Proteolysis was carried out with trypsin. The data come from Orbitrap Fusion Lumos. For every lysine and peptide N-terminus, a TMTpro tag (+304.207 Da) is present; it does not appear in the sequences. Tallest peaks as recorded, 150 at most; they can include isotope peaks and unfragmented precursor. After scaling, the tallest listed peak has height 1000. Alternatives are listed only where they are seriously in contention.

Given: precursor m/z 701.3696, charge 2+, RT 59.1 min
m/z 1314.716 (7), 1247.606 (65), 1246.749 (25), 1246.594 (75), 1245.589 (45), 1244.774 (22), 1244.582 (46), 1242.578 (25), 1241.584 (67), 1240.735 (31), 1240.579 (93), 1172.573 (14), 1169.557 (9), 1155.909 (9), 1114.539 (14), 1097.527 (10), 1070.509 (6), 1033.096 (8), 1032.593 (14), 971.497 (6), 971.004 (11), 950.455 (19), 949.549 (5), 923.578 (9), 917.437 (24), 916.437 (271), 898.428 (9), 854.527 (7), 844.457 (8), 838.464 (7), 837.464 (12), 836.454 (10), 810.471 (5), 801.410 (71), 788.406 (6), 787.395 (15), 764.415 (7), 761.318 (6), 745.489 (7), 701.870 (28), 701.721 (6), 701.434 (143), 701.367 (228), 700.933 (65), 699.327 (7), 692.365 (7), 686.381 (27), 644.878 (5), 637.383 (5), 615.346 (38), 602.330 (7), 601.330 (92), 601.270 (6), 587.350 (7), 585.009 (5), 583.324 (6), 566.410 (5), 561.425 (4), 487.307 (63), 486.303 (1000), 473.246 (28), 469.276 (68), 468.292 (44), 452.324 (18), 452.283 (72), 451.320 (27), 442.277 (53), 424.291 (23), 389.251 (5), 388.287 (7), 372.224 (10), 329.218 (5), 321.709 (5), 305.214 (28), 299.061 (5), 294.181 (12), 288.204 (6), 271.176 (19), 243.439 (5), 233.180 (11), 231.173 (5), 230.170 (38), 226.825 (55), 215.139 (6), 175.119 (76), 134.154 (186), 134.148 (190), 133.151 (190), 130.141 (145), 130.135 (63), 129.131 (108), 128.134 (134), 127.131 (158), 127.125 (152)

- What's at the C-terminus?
  R = arginine.

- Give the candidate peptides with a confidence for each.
  - FYADDPTIR | 0.99

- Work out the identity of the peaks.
  - 127.125: reporter ion
- 127.131: reporter ion
- 128.134: reporter ion
- 129.131: reporter ion
- 130.135: reporter ion
- 130.141: reporter ion
- 133.151: reporter ion
- 134.148: reporter ion
- 134.154: reporter ion
- 175.119: y1
- 215.139: int(TI)
- 271.176: y2-17
- 288.204: y2
- 305.214: cleaved tag
- 372.224: y3-17
- 389.251: y3
- 424.291: a1
- 452.283: b1
- 468.292: y4-18
- 469.276: y4-17
- 486.303: y4
- 487.307: y4 M+1
- 583.324: y5-18
- 587.350: a2
- 601.330: y5
- 602.330: y5 M+1
- 615.346: b2
- 686.381: b3
- 692.365: parent-18(2+)
- 699.327: y6-17
- 701.367: parent(2+)
- 701.870: parent(2+) M+1
- 787.395: y7
- 801.410: b4
- 898.428: b5-18
- 916.437: b5
- 917.437: b5 M+1
- 950.455: y8
- 1114.539: b7

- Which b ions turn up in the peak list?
  b1, b2, b3, b4, b5 and b7.